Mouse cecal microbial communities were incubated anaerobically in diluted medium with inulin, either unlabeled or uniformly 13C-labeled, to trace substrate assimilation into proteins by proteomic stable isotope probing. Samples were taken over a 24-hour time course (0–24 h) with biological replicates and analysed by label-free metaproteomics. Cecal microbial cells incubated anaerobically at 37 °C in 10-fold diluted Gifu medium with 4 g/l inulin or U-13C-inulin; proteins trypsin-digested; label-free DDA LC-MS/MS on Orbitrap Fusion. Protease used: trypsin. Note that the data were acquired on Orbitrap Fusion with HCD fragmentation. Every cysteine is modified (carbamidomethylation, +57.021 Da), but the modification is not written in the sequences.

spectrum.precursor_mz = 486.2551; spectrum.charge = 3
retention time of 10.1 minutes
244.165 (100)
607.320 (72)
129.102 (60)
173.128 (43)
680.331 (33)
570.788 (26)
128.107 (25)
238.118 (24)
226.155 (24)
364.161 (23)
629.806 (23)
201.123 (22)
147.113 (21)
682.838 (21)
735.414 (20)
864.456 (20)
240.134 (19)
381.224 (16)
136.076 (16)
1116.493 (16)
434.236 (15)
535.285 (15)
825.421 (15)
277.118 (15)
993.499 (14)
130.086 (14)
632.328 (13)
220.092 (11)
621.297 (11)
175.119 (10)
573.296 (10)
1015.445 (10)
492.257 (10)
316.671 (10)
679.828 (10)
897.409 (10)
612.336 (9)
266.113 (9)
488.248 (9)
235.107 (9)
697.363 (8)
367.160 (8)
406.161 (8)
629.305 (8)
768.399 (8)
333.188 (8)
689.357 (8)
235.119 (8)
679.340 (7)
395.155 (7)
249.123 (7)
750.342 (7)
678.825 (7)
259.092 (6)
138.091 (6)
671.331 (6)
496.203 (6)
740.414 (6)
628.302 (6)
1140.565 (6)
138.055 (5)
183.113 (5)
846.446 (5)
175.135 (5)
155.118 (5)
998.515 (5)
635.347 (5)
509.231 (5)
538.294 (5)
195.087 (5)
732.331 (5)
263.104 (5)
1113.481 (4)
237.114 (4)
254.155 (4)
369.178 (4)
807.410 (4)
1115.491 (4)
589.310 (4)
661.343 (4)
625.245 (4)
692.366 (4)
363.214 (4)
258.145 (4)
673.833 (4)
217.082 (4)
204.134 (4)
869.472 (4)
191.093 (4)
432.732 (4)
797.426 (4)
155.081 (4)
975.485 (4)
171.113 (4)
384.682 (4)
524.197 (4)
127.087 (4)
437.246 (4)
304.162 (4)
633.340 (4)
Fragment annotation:
y1+	175.119
y6++	316.671
y3+	333.188
y4+	434.236
y5+	535.285
b7-NH3+	680.331
y7+	689.357
b7+	697.363
b8+	768.399
a9+	797.426
b9-H2O+	807.410
b9+	825.421
Best hit: EGRPIGSAGPTTASR
How sure: 90%
Not ruled out: nothing close
Mods: none | Explained intensity: 12% | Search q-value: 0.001 | Precursor neutral mass: 1455.743 Da | Residues whose order the peaks leave open: E1-S7, A13-S14